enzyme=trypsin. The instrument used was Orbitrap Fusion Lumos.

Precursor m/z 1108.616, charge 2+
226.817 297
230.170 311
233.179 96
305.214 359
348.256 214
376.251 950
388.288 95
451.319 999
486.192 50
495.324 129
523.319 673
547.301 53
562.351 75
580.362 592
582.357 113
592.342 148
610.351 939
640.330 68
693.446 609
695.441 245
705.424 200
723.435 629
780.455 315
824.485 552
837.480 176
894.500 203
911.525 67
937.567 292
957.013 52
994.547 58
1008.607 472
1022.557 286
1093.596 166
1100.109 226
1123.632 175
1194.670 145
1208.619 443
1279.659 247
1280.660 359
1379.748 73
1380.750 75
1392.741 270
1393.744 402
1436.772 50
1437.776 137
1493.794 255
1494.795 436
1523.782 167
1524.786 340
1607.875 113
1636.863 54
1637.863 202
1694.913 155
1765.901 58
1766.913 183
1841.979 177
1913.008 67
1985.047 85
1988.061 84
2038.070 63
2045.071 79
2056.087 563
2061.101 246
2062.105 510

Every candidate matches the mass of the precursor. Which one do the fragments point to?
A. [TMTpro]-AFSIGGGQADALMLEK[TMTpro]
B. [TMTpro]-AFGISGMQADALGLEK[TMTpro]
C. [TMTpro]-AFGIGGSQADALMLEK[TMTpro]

A, namely [TMTpro]-AFSIGGGQADALMLEK[TMTpro]. The b and y ions that match come to 26 for A, 12 for B and 19 for C.

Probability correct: 0.99
Peak labels: y1 at 451.319, y2 at 580.362, y3 at 693.446, y4 at 824.485, y5 at 937.567, y6 at 1008.607, y7 at 1123.632, y8 at 1194.670, y10 at 1379.748, y11 at 1436.772, y12 at 1493.794, b1 at 376.251, b2 at 523.319, b3 at 610.351, b4 at 723.435, b5 at 780.455, b6 at 837.480, b7 at 894.500, b8 at 1022.557, b9 at 1093.596, b10 at 1208.619, b11 at 1279.659, b12 at 1392.741, b13 at 1523.782, b14 at 1636.863, b15 at 1765.901, y2-H2O at 562.351, b3-H2O at 592.342, b4-H2O at 705.424, a1 at 348.256, a2 at 495.324, a3 at 582.357, a4 at 695.441, prec-NH3^2+ at 1100.109, tag ion at 305.214, b11 M+1 at 1280.660, y10 M+1 at 1380.750, b12 M+1 at 1393.744, y12 M+1 at 1494.795